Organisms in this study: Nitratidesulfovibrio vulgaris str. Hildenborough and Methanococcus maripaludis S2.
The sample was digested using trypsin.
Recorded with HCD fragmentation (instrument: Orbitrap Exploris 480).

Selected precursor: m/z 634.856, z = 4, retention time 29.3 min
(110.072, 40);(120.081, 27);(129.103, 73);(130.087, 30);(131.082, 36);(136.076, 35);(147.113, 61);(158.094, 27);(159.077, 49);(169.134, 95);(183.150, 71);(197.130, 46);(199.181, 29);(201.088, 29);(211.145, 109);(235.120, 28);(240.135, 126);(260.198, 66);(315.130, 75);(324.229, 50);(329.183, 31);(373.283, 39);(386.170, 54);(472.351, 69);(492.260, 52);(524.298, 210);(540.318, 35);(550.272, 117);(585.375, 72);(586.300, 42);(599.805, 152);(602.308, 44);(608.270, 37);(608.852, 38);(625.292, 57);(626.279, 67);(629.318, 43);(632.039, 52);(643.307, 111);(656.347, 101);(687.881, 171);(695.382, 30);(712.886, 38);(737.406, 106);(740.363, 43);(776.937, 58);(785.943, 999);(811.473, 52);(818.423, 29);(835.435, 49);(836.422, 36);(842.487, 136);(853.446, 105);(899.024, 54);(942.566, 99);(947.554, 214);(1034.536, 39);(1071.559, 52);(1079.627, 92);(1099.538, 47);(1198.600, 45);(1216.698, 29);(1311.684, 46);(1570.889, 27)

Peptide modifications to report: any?
Modifications to report: none.

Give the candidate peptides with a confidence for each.
1. GTVAENAPIIPVSAHHGANLDVLLK (prob. 99%)

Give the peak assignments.
785.94 (y15++), 947.55 (y18++), 524.30 (y15+++), 687.88 (y13++), 842.49 (y16++), 240.14 (b3-H2O), 643.31 (b7), 211.15 (int PI), 853.45 (b9), 942.57 (y9), 169.13 (int PV-CO), 1079.63 (y10), 315.13 (int AEN), 129.10 (y1-H2O), 183.15 (int PI-CO), 472.35 (y4), 626.28 (b7-NH3), 260.20 (y2), 147.11 (y1), 776.94 (y15-H2O++), 625.29 (b7-H2O), 386.17 (int AENA), 899.02 (y17++), 492.26 (int PVSAH), 632.04 (y18+++), 324.23 (int PII), 159.08 (b2), 835.44 (b9-H2O), 197.13 (int PV), 740.36 (b8), 629.32 (int PVSAHH), 110.07 (immonium H), 373.28 (y3), 608.85 (y11++), 131.08 (a2), 836.42 (b9-NH3), 540.32 (y10++), 329.18 (b4), 130.09 (y1-NH3), 201.09 (int AE), 1570.89 (y15)

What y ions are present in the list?
y1, y2, y3, y4, y9, y10, y11, y13, y15, y16, y17 and y18.